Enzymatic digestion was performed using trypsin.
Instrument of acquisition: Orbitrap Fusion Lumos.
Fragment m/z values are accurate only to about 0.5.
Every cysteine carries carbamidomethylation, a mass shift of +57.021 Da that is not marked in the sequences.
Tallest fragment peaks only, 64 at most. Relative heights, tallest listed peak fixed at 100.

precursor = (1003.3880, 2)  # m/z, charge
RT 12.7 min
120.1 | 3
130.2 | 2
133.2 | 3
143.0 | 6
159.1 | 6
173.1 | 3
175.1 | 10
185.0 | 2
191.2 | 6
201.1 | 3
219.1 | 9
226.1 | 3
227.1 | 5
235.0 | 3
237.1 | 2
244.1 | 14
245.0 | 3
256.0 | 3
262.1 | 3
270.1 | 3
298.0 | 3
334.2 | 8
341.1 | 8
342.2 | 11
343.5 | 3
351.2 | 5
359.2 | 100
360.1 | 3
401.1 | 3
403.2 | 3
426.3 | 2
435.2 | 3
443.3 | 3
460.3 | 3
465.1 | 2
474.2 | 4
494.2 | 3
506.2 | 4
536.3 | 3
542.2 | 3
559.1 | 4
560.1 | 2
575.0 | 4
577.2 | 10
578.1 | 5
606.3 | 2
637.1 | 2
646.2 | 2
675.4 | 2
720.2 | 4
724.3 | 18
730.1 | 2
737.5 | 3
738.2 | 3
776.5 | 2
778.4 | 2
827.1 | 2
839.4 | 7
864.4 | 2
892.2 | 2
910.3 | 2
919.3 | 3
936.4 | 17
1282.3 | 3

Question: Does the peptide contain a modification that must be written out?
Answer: No, there is none to report.

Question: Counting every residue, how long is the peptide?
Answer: 16 residues.

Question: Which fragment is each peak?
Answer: F immonium at 120.1; W immonium at 159.1; y1 at 175.1; a2 at 191.2; b2-18 at 201.1; b2 at 219.1; y2-18 at 244.1; y2 at 262.1; b3 at 334.2; y3-18 at 341.1; y3-17 at 342.2; y3 at 359.2; y3+i at 360.1; y4 at 474.2; b5 at 577.2; b5+i at 578.1; b6 or y6 at 724.3; y7 at 839.4; b7 at 910.3; y8-17 at 919.3; y8 at 936.4

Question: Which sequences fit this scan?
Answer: SMDQDFWCPDSYDPSR (99%)

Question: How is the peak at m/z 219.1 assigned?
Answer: m/z 219.1 corresponds to b2, i.e. the first 2 residues (SM), charge 1+.

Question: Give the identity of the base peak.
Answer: Assignment for m/z 359.2: y3, i.e. the last 3 residues (PSR), charge 1+.

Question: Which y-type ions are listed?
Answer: y1, y2, y3, y4, y7 and y8.

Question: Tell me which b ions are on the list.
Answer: b2, b3, b5 and b7.